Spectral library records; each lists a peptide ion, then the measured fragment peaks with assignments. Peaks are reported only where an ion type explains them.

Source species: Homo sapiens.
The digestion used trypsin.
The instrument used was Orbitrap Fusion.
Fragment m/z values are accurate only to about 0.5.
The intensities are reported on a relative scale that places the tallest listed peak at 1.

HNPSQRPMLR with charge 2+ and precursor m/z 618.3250
157.28   0.063 (y1-18)
175.26   0.244 (y1)
224.28   0.151 (a2)
235.14   0.362 (b2-17)
252.16   1.000 (b2)
436.26   0.067 (b4)
492.81   0.568 (y8^2)
499.48   0.101 (y4-17)
516.28   0.140 (y4)
549.97   0.316 (y9^2)
703.38   0.060 (b6-17)
720.36   0.086 (b6)
782.54   0.072 (y6-18)
783.45   0.101 (y6-17)
967.63   0.751 (y8-17)
968.68   0.349 (y8-17 iso1)
984.72   0.363 (y8)
985.86   0.156 (y8 iso1)
1061.69   0.058 (b9)
1081.65   0.329 (y9-17)
Match confidence: high, 99%